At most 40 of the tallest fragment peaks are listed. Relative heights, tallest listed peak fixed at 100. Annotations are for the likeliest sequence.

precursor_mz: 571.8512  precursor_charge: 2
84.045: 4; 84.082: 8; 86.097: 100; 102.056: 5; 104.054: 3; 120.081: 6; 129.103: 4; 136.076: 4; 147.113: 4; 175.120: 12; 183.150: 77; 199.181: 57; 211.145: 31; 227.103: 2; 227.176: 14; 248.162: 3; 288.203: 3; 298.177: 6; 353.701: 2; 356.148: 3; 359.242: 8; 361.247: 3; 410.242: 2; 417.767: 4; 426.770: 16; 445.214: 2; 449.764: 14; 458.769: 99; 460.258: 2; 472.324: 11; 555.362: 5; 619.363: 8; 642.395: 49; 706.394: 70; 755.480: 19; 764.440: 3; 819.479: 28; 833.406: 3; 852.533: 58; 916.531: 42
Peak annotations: y1 at 175.120, y2 at 288.203, y3 at 359.242, y4 at 472.324, y5 at 619.363, y6 at 706.394, y6++ at 353.701, y7 at 819.479, y7++ at 410.242, y8 at 916.531, y8++ at 458.769, b2 at 227.176, y5-CH4SO at 555.362, y6-CH4SO at 642.395, y7-CH4SO at 755.480, y8-CH4SO at 852.533, y8-CH4SO++ at 426.770, y8-H2O++ at 449.764, a2 at 199.181, internal LP-CO at 183.150, internal LP at 211.145, internal PLS at 298.177, internal PLSM[Oxidation] at 445.214, imm. L/I at 86.097, imm. M at 104.054
Ranking:
- LLPLSM[Oxidation]LALR, 99%
Error: -1.3 ppm | Matched intensity: 92% | Cleavages seen: 8 of 9 | Order taken from the database: none

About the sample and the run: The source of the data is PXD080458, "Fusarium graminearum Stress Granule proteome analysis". Source organism: Fusarium graminearum. Sample details: extract: stress granule-enriched fraction. Digested with trypsin. Tandem mass spectra were obtained on Q Exactive.